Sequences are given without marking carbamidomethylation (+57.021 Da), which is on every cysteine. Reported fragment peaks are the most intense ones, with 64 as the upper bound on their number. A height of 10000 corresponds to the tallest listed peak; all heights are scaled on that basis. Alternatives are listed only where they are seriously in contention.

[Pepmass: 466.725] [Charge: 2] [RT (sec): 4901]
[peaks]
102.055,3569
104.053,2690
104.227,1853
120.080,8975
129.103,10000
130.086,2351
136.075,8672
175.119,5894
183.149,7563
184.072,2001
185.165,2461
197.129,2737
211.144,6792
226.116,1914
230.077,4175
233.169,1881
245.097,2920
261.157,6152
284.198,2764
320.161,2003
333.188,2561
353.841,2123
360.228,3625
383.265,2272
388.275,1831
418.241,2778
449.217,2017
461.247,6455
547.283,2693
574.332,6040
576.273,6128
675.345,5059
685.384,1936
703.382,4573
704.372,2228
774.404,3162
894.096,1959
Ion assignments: 175.119 [y1] | 333.188 [y3] | 461.247 [y4] | 574.332 [y5] | 230.077 [b2] | 102.055 [immonium E]
Best match: NDEIQTGR
Chance of being right: 0.99
Next best: n/a
Calculated mass: 931.4359 Da; Matched intensity: 20%; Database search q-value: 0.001; Termini: one end was not made by the enzyme; Residues whose order the peaks leave open: N1-D2, T6-G7

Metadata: Biological source: Cupriavidus metallidurans CH34. Sample conditions: medium: Tris-buffered mineral salt medium with sodium gluconate. The digest was prepared with trypsin. The measurements used Orbitrap Exploris 480 as the mass spectrometer and HCD for fragmentation.